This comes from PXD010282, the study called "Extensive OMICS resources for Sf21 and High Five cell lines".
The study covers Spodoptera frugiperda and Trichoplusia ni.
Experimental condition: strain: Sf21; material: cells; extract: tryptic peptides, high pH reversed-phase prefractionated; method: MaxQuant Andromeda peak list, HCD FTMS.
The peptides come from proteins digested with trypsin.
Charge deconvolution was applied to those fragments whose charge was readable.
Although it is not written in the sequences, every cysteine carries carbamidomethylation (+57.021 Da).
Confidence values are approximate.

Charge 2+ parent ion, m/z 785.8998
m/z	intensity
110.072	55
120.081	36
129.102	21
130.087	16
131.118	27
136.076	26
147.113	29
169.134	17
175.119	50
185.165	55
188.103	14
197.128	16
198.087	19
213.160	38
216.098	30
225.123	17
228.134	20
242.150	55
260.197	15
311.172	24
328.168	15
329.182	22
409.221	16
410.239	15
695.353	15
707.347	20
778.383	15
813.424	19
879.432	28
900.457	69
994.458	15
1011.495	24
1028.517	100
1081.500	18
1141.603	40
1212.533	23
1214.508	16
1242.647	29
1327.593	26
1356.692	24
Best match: MPVQEFHLDDVLK, probability 0.90
Bond coverage: 4 of 12 | Protein: Flap endonuclease 1 (LOC118277548, A0A2H1V8V8) | Position in protein: 202-214 | Species: Spodoptera frugiperda | Order not fixed by the main ion series: M1-V3, Q4-D10
Matched peaks: 147.11: y1, 260.20: y2, 328.17: b3, 1212.53: b10, 129.10: y1-H2O, 130.09: y1-NH3, 110.07: imm(H), 120.08: imm(F)